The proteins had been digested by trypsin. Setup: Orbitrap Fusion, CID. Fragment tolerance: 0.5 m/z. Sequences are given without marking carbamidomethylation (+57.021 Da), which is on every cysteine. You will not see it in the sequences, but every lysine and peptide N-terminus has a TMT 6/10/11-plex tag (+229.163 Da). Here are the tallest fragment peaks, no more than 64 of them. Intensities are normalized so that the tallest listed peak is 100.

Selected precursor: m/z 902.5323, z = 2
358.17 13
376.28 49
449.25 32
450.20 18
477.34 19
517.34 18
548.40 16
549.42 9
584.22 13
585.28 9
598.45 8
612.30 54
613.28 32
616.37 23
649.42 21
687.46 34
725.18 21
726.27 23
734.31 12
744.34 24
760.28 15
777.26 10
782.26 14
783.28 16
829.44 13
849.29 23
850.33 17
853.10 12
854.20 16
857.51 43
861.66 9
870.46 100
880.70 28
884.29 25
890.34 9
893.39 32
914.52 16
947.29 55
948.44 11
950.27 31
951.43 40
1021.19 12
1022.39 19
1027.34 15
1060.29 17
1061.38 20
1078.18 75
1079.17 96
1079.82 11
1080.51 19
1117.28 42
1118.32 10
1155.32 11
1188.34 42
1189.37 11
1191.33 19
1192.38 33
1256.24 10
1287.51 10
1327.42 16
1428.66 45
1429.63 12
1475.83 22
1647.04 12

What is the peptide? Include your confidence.
VSTVAGIGIQGTDK (very high, 99%)

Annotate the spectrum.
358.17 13 y(1)-H2O
376.28 49 y(1)
449.25 32 none
450.20 18 none
477.34 19 none
517.34 18 b(3)
548.40 16 none
549.42 9 none
584.22 13 none
585.28 9 none
598.45 8 b(4)-H2O
612.30 54 none
613.28 32 none
616.37 23 b(4)
649.42 21 y(4)
687.46 34 b(5)
725.18 21 none
726.27 23 b(6)-H2O
734.31 12 none
744.34 24 b(6)
760.28 15 y(5)-NH3
777.26 10 y(5)
782.26 14 none
783.28 16 none
829.44 13 none
849.29 23 none
850.33 17 none
853.10 12 none
854.20 16 none
857.51 43 b(7)
861.66 9 none
870.46 100 none
880.70 28 none
884.29 25 none
890.34 9 y(6)
893.39 32 prec-H2O++
914.52 16 b(8)
947.29 55 y(7)
948.44 11 y(7) iso1
950.27 31 none
951.43 40 none
1021.19 12 none
1022.39 19 none
1027.34 15 none
1060.29 17 none
1061.38 20 none
1078.18 75 none
1079.17 96 none
1079.82 11 none
1080.51 19 none
1117.28 42 y(9)
1118.32 10 y(9) iso1
1155.32 11 none
1188.34 42 y(10)
1189.37 11 y(10) iso1
1191.33 19 none
1192.38 33 none
1256.24 10 none
1287.51 10 y(11)
1327.42 16 none
1428.66 45 b(13)
1429.63 12 b(13) iso1
1475.83 22 y(13)
1647.04 12 none

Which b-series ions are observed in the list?
b3, b4, b5, b6, b7, b8 and b13.